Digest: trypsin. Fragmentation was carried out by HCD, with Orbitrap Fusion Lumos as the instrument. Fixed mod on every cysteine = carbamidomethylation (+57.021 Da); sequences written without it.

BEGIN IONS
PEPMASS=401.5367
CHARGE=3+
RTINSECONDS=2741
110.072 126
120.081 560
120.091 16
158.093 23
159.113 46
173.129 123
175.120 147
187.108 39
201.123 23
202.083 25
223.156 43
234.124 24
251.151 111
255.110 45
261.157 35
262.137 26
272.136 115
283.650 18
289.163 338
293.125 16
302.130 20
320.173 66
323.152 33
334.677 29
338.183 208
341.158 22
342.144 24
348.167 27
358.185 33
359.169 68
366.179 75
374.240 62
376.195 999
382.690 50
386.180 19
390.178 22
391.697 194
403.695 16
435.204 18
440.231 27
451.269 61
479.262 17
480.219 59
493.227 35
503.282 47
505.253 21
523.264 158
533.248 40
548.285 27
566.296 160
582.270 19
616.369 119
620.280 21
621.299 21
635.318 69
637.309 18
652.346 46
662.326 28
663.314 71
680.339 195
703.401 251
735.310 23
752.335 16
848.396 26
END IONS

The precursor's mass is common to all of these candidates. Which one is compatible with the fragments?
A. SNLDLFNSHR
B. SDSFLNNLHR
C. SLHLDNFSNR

Answer: C (SLHLDNFSNR). Matched b and y ions by option: 2 for A, 1 for B and 13 for C.

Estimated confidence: almost certain
Peaks accounted for:
| m/z | ion |
|---|---|
| 376.195 | y(3) |
| 120.081 | imm(F) |
| 289.163 | y(2) |
| 338.183 | b(3) |
| 680.339 | b(6) |
| 566.296 | b(5) |
| 523.264 | y(4) |
| 175.120 | y(1) |
| 110.072 | imm(H) |
| 173.129 | a(2) |
| 272.136 | y(2)-NH3 |
| 251.151 | int. LH |
| 366.179 | int. HLD |
| 663.314 | b(6)-NH3 |
| 359.169 | y(3)-NH3 |
| 320.173 | b(3)-H2O |
| 451.269 | b(4) |
| 480.219 | int. HLDN |
| 652.346 | a(6) |
| 223.156 | int. LH-CO |
| 493.227 | y(8)-NH3++ |
| 358.185 | y(3)-H2O |
| 662.326 | b(6)-H2O |
| 548.285 | b(5)-H2O |
| 262.137 | y(4)++ |
| 848.396 | y(7)-NH3 |
| 202.083 | int. SN |
| 735.310 | y(6)-NH3 |
| 201.123 | b(2) |
| 158.093 | y(1)-NH3 |
| 620.280 | y(5)-NH3 |
| 505.253 | y(4)-H2O |
| 283.650 | b(5)++ |
| 637.309 | y(5) |
| 479.262 | int. LHLD |
| 752.335 | y(6) |